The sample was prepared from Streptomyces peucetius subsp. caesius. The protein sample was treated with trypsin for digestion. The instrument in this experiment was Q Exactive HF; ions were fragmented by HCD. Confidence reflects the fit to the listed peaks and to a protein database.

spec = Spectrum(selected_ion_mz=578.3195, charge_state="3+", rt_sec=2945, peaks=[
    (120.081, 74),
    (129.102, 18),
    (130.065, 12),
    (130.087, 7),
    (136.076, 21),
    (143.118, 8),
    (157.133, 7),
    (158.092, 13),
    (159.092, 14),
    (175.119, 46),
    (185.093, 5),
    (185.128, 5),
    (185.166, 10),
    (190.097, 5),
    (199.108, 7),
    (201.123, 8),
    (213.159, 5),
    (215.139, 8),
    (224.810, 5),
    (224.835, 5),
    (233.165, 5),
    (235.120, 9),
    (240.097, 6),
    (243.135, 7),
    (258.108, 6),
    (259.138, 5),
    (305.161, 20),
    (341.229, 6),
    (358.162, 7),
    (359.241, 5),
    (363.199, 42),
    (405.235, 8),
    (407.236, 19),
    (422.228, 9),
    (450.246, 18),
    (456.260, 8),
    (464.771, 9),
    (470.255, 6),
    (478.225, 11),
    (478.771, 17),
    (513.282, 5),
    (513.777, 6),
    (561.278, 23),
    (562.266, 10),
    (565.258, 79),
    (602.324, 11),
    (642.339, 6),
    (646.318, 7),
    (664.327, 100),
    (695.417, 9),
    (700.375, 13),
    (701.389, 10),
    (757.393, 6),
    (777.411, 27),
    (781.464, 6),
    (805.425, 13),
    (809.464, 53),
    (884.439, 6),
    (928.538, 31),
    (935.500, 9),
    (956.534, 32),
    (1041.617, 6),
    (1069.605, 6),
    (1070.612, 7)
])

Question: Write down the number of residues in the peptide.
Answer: Residues: 16.

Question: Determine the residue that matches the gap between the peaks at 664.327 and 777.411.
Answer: Here the gap is 113.084, a match for leucine or isoleucine (L/I) with its residue mass of 113.084.

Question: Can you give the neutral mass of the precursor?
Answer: The value is 1731.937 Da, the product of (m/z − 1.00728) and 3.

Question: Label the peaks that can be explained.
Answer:
ion	m/z
y6	664.327
y5	565.258
imm. F	120.081
b8	809.464
y1	175.119
y3	363.199
b9	956.534
a9	928.538
y7	777.411
b9(2+)	478.771
y1-NH3	158.092
y4	478.225
internal LV-CO	185.166
b7	695.417
b8(2+)	405.235
y6-H2O	646.318
a2	157.133
b10 iso1	1070.612
b9-NH3(2+)	470.255
a10	1041.617
a8	781.464
b3	341.229
b10	1069.605
b2	185.128
y2-NH3	259.138
internal LV	213.159
internal PS	185.093

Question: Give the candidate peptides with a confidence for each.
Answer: ALRLPSGNFLVSDSTR
Estimated confidence: high, 99%

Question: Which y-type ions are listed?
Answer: y1, y3, y4, y5, y6 and y7.

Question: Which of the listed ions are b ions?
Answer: b2, b3, b7, b8, b9 and b10.

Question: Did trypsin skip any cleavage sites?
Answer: Missed cleavage count: 1; located after R3.